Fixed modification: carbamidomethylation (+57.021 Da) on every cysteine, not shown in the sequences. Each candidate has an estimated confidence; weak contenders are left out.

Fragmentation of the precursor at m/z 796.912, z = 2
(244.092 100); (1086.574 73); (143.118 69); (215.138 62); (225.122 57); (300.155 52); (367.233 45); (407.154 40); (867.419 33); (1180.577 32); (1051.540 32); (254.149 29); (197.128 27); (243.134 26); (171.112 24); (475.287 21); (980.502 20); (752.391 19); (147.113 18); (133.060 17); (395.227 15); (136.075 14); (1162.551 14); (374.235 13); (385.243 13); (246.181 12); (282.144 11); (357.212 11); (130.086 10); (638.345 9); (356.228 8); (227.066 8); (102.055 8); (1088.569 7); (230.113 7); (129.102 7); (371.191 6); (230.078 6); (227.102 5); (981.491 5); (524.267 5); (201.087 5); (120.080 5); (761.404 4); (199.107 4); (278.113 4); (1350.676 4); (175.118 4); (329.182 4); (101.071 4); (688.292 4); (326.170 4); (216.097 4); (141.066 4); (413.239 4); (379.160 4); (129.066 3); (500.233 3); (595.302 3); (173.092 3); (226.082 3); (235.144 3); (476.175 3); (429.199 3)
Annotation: 143.118 a2; 300.155 b3; 1180.577 y10; 171.112 b2; 980.502 y8; 752.391 y13-H2O++; 147.113 y1; 395.227 b4-H2O; 136.075 imm. Y; 385.243 a4; 282.144 b3-H2O; 130.086 y1-NH3; 356.228 int(VQK); 102.055 imm. E; 129.102 y1-H2O; 101.071 imm. Q; 413.239 b4; 595.302 b6-H2O
Proposed peptides:
1. AVEIAEEEYVQKGK, probability 85%
2. AVEIEAEEYVQKGK, probability 5%
Two adjacent residues could be the other way round.
Elemental formula: C70H113N17O25
Bond coverage: 5 of 13
From protein: Origin recognition complex subunit 1 (DASC09_019530, A0AAV5QIN4)
Position in protein: 716-729
Residues the ladder does not order: A1-V2, A5-E6, E7-G13

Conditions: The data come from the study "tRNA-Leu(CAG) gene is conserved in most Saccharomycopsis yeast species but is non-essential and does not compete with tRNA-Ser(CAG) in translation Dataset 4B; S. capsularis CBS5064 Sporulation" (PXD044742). Source organism: Saccharomycopsis capsularis. The study asks whether the conserved tRNA-Leu(CAG) gene of Saccharomycopsis yeasts causes CUG codons to be read as leucine as well as serine, particularly in meiosis and sporulation genes. This dataset holds shotgun proteomics of sporulating Saccharomycopsis capsularis strain CBS 5064 cultures, searched for CUG-site amino acid identity. Recorded for this sample: strain: CBS 5064; material: cells; treatment: sporulation conditions; medium: YM agar; time: 24 days at 25 °C. Cleavage enzyme: trypsin. Source instrument: Q Exactive. Where isotope peaks gave a fragment's charge, it was converted to its singly charged m/z.